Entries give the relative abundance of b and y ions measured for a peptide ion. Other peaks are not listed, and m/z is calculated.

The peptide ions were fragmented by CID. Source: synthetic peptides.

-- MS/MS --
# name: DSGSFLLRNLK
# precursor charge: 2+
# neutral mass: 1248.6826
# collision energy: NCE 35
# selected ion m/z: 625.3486
m/z	RelativeIntensity	label
203.066	1	b2
260.088	2	b3
260.197	2	y2
322.216	1	y5(2+)
347.120	2	b4
374.240	3	y3
438.732	1	b8(2+)
452.292	5	y7(2+)
494.188	1	b5
495.754	6	b9(2+)
495.808	6	y8(2+)
524.319	15	y9(2+)
530.341	14	y4
552.296	4	b10(2+)
567.835	100	y10(2+)
607.272	7	b6
643.425	14	y5
720.356	2	b7
756.509	13	y6
876.457	7	b8
903.577	8	y7
990.500	11	b9
990.609	11	y8
1047.631	2	y9
1103.584	16	b10
1134.663	1	y10

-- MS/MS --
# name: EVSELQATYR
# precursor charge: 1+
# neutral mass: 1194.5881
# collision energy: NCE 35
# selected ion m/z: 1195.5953
m/z	RelativeIntensity	label
338.182	2	y2
439.230	4	y3
445.193	3	b4
510.267	8	y4
558.277	6	b5
638.326	7	y5
686.336	6	b6
751.410	100	y6
757.373	8	b7
858.420	1	b8
880.452	13	y7
967.484	7	y8
1021.484	2	b9
1066.553	80	y9

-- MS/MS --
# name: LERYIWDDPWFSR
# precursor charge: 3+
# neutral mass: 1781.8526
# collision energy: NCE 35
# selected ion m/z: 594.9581
m/z	RelativeIntensity	label
175.119	1	y1
200.121	1	b3(2+)
205.113	1	y3(2+)
243.134	3	b2
262.151	7	y2
281.653	1	b4(2+)
298.153	2	y4(2+)
338.195	3	b5(2+)
346.679	100	y5(2+)
399.235	4	b3
404.193	25	y6(2+)
409.219	33	y3
431.235	20	b6(2+)
461.706	4	y7(2+)
488.748	24	b7(2+)
546.261	54	b8(2+)
554.746	14	y8(2+)
562.298	5	b4
595.299	1	y4
611.288	1	y9(2+)
675.382	34	b5
687.828	8	b10(2+)
692.352	74	y5
761.362	8	b11(2+)
770.870	10	y11(2+)
804.878	3	b12(2+)
807.378	37	y6
835.392	3	y12(2+)
861.462	10	b6
922.405	22	y7
976.489	14	b7
1091.516	34	b8
1108.485	4	y8
1188.568	1	b9
1221.569	1	y9
1374.648	1	b10
1384.632	1	y10

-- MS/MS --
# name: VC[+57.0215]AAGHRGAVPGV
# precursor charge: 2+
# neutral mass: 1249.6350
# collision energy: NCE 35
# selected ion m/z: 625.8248
m/z	RelativeIntensity	label
260.106	2	b2
272.160	41	y3
328.198	1	y7(2+)
331.143	2	b3
371.229	5	y4
376.685	1	b7(2+)
402.181	1	b4
405.195	1	b8(2+)
425.238	1	y9(2+)
440.714	4	b9(2+)
442.266	1	y5
459.202	1	b5
490.248	24	b10(2+)
496.275	3	y11(2+)
499.287	1	y6
538.775	8	b11(2+)
567.285	10	b12(2+)
576.291	10	y12(2+)
596.261	3	b6
655.389	3	y7
752.362	3	b7
792.448	3	y8
809.384	1	b8
849.469	6	y9
880.421	9	b9
920.506	4	y10
979.489	100	b10
991.543	6	y11
1076.542	1	b11
1133.563	1	b12

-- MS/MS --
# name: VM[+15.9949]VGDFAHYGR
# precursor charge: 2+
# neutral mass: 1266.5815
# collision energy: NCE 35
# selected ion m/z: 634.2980
m/z	RelativeIntensity	label
232.140	6	y2
247.111	14	b2
302.154	1	y5(2+)
346.180	7	b3
395.204	12	y3
403.201	3	b4
433.201	4	y7(2+)
511.246	100	y9(2+)
518.228	9	b5
532.263	16	y4
547.242	6	b10(2+)
584.764	14	y10(2+)
665.296	1	b6
736.333	2	b7
750.368	25	y6
865.395	8	y7
873.392	9	b8
922.417	28	y8
1021.485	59	y9
1036.456	7	b9
1093.477	3	b10
1168.520	1	y10

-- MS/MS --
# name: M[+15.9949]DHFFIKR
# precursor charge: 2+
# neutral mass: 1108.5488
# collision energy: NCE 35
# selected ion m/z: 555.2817
m/z	RelativeIntensity	label
175.119	10	y1
263.070	2	b2
274.102	1	b4(2+)
282.187	1	y4(2+)
303.214	5	y2
347.636	1	b5(2+)
355.721	1	y5(2+)
400.129	5	b3
404.178	1	b6(2+)
416.298	8	y3
424.250	100	y6(2+)
468.226	3	b7(2+)
481.764	3	y7(2+)
547.197	58	b4
563.366	21	y4
694.265	7	b5
710.435	30	y5
807.349	10	b6
847.494	8	y6
935.444	8	b7
962.521	2	y7

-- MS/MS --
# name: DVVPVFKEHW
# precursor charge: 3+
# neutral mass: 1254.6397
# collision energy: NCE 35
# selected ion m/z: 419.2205
m/z	RelativeIntensity	label
205.097	1	y1
215.103	9	b2
236.103	1	y3(2+)
300.150	1	y4(2+)
314.171	1	b3
342.156	1	y2
411.224	1	b4
423.219	1	y6(2+)
471.199	1	y3
471.745	18	y7(2+)
510.292	1	b5
521.279	100	y8(2+)
526.282	1	b9(2+)
570.814	1	y9(2+)
599.294	1	y4
657.361	1	b6
746.362	1	y5
845.430	1	y6
914.498	1	b8
942.483	1	y7
1041.552	1	y8
1051.557	1	b9

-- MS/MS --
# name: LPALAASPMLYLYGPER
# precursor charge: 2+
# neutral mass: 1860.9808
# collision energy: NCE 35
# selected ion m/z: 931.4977
m/z	RelativeIntensity	label
282.181	5	b3
304.162	1	y2
395.265	12	b4
401.214	3	y3
458.236	11	y4
466.302	7	b5
505.769	1	y8(2+)
537.340	11	b6
571.289	1	y9(2+)
621.299	17	y5
624.372	8	b7
663.332	1	y11(2+)
721.424	3	b8
734.369	10	y13(2+)
734.383	10	y6
790.911	2	y14(2+)
826.429	9	y15(2+)
852.465	3	b9
874.956	14	y16(2+)
897.446	13	y7
965.549	4	b10
1010.531	5	y8
1128.612	8	b11
1141.571	4	y9
1238.624	100	y10
1241.696	6	b12
1325.656	47	y11
1396.693	40	y12
1404.760	8	b13
1461.781	2	b14
1467.730	26	y13
1580.814	4	y14
1651.851	5	y15
1687.876	2	b16
1748.904	1	y16

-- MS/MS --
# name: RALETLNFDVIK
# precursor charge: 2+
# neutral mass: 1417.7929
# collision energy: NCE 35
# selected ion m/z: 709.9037
m/z	RelativeIntensity	label
228.146	1	b2
260.197	14	y2
341.230	3	b3
359.265	20	y3
470.272	14	b4
473.261	5	b8(2+)
474.292	9	y4
475.271	1	y8(2+)
530.775	8	b9(2+)
571.320	12	b5
580.309	5	b10(2+)
621.361	5	y5
636.851	1	b11(2+)
684.404	18	b6
735.404	3	y6
798.447	24	b7
848.488	2	y7
945.515	9	b8
949.535	8	y8
1060.542	100	b9
1078.578	2	y9
1159.611	79	b10
1191.662	2	y10
1262.699	4	y11
1272.695	52	b11

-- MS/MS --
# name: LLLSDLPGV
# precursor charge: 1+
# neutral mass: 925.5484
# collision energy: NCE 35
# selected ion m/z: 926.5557
m/z	RelativeIntensity	label
272.160	3	y3
340.259	6	b3
385.245	4	y4
427.292	1	b4
500.271	1	y5
542.318	39	b5
587.304	2	y6
655.403	100	b6
700.388	5	y7
752.455	3	b7
809.477	4	b8
813.472	1	y8

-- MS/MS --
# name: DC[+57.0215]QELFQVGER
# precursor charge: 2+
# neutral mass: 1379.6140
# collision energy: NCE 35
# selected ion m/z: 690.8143
m/z	RelativeIntensity	label
276.065	10	b2
294.659	3	y5(2+)
304.162	12	y2
361.183	79	y3
368.193	3	y6(2+)
404.123	7	b3
460.251	53	y4
489.256	8	y8(2+)
533.166	39	b4
553.285	13	y9(2+)
588.310	86	y5
633.301	37	y10(2+)
646.250	66	b5
735.378	100	y6
793.319	60	b6
848.462	47	y7
921.377	92	b7
977.505	32	y8
1020.445	80	b8
1077.467	13	b9
1105.564	24	y9
1206.510	14	b10
1265.594	1	y10

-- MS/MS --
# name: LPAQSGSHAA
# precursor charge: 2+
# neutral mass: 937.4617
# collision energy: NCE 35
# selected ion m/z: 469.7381
m/z	RelativeIntensity	label
161.092	7	y2
211.144	10	b2
265.122	1	y6(2+)
282.181	4	b3
298.151	4	y3
329.151	8	y7(2+)
364.670	4	y8(2+)
385.183	3	y4
389.696	70	b8(2+)
410.240	12	b4
413.196	79	y9(2+)
425.214	100	b9(2+)
442.204	13	y5
497.272	5	b5
529.237	22	y6
554.293	5	b6
641.325	2	b7
657.295	7	y7
728.332	18	y8
778.384	10	b8
825.385	7	y9

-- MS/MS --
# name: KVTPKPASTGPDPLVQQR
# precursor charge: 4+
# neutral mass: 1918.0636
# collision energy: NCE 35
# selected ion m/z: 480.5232
m/z	RelativeIntensity	label
152.092	1	y2(2+)
165.113	1	b3(2+)
175.119	1	y1
185.460	1	b5(3+)
216.122	2	y3(2+)
228.171	1	b2
241.490	1	b7(3+)
265.656	14	y4(2+)
277.687	1	b5(2+)
303.178	8	y2
304.183	2	b9(3+)
322.198	1	y5(2+)
323.191	1	b10(3+)
326.213	1	b6(2+)
329.218	2	b3
355.541	1	b11(3+)
370.724	27	y6(2+)
393.884	4	b12(3+)
405.248	1	b8(2+)
426.235	46	b13(3+)
426.271	46	b4
428.238	1	y7(2+)
431.236	48	y3
463.929	32	b14(3+)
484.282	1	b10(2+)
496.952	1	b15(3+)
505.275	1	y9(2+)
530.305	53	y4
554.366	1	b5
555.799	1	y10(2+)
582.325	3	b17(3+)
590.322	32	b12(2+)
597.664	1	y17(3+)
599.315	1	y11(2+)
634.833	2	y12(2+)
638.848	40	b13(2+)
643.389	4	y5
651.419	1	b6
683.360	1	y13(2+)
695.390	100	b14(2+)
722.456	1	b7
740.441	3	y6
744.925	8	b15(2+)
747.407	1	y14(2+)
795.934	1	y15(2+)
808.954	1	b16(2+)
846.457	1	y16(2+)
855.468	1	y7
952.521	1	y8
1009.543	1	y9
1064.610	1	b11
1179.637	1	b12
1389.774	1	b14

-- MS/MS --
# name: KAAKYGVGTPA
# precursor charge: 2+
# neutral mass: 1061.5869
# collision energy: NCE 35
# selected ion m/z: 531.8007
m/z	RelativeIntensity	label
187.108	42	y2
200.139	6	b2
271.176	2	b3
288.155	1	y3
345.177	1	y4
388.227	2	b8(2+)
399.271	8	b4
432.235	6	y9(2+)
438.751	1	b9(2+)
444.245	2	y5
487.277	100	b10(2+)
501.267	9	y6
562.335	3	b5
619.356	1	b6
664.330	4	y7
718.425	10	b7
775.446	5	b8
792.425	3	y8
863.462	11	y9
876.494	71	b9
934.499	17	y10
973.547	2	b10